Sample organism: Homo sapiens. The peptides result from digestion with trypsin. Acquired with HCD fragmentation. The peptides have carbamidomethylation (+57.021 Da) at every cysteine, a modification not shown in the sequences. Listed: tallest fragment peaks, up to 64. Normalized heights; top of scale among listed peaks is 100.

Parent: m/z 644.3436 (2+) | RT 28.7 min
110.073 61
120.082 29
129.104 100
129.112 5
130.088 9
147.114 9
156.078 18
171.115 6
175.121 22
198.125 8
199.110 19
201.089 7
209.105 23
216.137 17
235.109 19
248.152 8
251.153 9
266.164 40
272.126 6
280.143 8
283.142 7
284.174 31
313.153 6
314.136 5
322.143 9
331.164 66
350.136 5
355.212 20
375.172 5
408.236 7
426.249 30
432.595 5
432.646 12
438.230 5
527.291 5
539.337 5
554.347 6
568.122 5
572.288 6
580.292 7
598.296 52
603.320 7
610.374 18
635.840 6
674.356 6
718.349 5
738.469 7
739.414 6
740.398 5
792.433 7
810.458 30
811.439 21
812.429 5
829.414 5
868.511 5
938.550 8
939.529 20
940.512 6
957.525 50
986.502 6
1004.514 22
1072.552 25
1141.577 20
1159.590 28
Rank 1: KSN(+0.98)FAEALAAHK
Confidence: confident
Formula: C57H90N16O18 | Calculated monoisotopic mass: 1286.6619 Da | Precursor error: +8.3 ppm | Explained intensity: 69% | Species: Homo sapiens | Residues the ladder does not order: none
Interpreted peaks: 129.104 is y1-H2O+, 331.164 is b3+, 110.073 is H immonium, 957.525 is y9+, 266.164 is y2-H2O+, 284.174 is y2+, 426.249 is y4+, 810.458 is y8+, 120.082 is F immonium, 1159.590 is y11+, 1072.552 is y10+, 209.105 is internal AH, 1004.514 is b10+, 1141.577 is b11+, 355.212 is y3+, 199.110 is b2-NH3+, 610.374 is y6+, 216.137 is b2+, 130.088 is y1-NH3+, 147.114 is y1+, 198.125 is b2-H2O+, 280.143 is internal AAH, 201.089 is internal AE, 580.292 is y11++, 408.236 is y4-H2O+, 739.414 is y7+, 313.153 is b3-H2O+, 986.502 is b10-H2O+, 272.126 is internal AEA, 350.136 is internal SN(+0.98)F, 539.337 is y5+, 314.136 is b3-NH3+